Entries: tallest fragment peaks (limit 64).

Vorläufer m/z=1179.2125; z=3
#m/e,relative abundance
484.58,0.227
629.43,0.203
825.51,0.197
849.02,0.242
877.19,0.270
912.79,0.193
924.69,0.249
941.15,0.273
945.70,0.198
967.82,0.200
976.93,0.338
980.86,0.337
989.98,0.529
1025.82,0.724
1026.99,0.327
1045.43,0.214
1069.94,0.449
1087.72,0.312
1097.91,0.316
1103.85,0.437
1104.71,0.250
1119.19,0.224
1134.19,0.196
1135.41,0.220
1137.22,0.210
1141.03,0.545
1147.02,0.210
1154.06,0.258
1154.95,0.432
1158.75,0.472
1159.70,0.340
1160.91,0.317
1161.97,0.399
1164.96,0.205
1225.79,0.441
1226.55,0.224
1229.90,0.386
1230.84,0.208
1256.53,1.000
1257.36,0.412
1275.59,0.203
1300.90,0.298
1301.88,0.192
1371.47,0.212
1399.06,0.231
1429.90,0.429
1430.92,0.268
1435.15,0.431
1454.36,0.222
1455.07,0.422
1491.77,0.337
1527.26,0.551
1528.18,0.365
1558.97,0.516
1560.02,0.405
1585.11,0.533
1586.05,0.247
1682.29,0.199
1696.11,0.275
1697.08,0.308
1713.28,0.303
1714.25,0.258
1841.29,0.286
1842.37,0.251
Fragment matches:
y4: 484.58
y9: 924.69
y10: 1025.82
y11: 1141.03
y13: 1399.06
y15: 1585.11
y17: 1713.28
y19: 1841.29
y20(2+): 989.98
y29(2+): 1454.36
b5: 629.43
b9: 1087.72
b10: 1158.75
b11: 1229.90
b12: 1300.90
b13: 1429.90
b14: 1558.97
b16(2+): 877.19
b17(2+): 912.79
b18(2+): 941.15
b21(2+): 1069.94
b22(2+): 1134.19
b19-H2O(2+): 967.82
b15 or y17-NH3: 1696.11
y10 M+1: 1026.99
b10 M+1: 1159.70
b11 M+1: 1230.84
b12 M+1: 1301.88
b13 M+1: 1430.92
b14 M+1: 1560.02
y15 M+1: 1586.05
y17 M+1: 1714.25
y19 M+1: 1842.37
Best hit: (+42.01)-ADREDEETVAAAEEHGAGAGEEEDTGAQIAPIVR (secure)
Modified residues: acetylation on the N-terminus; Calculated mass: 3534.5983 Da; Observed mass: 3534.616 Da; Order taken from the database: A1-D5, E6-V9, G20-E21, G26-A30, P31-R34

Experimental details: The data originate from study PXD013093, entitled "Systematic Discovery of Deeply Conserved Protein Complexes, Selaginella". Taxonomy: Selaginella moellendorffii. The sample: run type: fraction series; material: green tissue; extract: native protein extract, size exclusion chromatography; fraction: SEC fraction 20. Protease used: trypsin. Source instrument: Orbitrap Fusion Lumos. MS2 resolution: low (0.5 m/z tolerance).